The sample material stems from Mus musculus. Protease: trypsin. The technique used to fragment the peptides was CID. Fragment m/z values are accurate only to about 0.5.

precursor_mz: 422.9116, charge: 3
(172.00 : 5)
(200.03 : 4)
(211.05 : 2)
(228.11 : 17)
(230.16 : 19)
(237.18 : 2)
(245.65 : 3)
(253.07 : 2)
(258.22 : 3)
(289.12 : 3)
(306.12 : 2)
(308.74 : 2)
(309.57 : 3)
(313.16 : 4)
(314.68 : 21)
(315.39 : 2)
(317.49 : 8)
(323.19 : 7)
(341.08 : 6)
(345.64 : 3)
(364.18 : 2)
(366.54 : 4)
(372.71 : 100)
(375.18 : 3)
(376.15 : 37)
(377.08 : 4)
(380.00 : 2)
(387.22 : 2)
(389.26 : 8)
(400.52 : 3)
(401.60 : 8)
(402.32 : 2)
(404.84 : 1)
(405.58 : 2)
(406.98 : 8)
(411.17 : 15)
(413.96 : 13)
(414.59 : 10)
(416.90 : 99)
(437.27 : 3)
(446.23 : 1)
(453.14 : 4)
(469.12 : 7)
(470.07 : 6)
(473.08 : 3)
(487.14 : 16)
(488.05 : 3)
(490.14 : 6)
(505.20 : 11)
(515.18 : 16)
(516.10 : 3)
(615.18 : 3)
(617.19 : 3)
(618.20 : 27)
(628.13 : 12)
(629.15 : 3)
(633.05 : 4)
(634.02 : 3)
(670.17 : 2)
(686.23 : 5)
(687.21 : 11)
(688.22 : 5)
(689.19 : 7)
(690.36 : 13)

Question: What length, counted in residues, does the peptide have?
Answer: 8 amino acid residues.

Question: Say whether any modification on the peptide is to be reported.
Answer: Yes, this peptide carries a TMT 6/10/11-plex tag on the N-terminus and a TMT 6/10/11-plex tag on K8.

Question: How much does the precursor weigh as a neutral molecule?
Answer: M = (m/z − 1.00728) × 3 = 1265.713 Da.

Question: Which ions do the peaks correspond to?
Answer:
- y1, 376.15
- y2, 490.14
- b2, 505.20
- b5, 690.36
- y6-18^2+, 372.71
- b2-18, 487.14
- y4^2+ or b4^2+, 317.49
- prec-18^3+, 416.90
- b2-18 13C, 488.05

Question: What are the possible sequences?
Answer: [+229.1629]-FQGAGSNK[+229.1629] [0.99]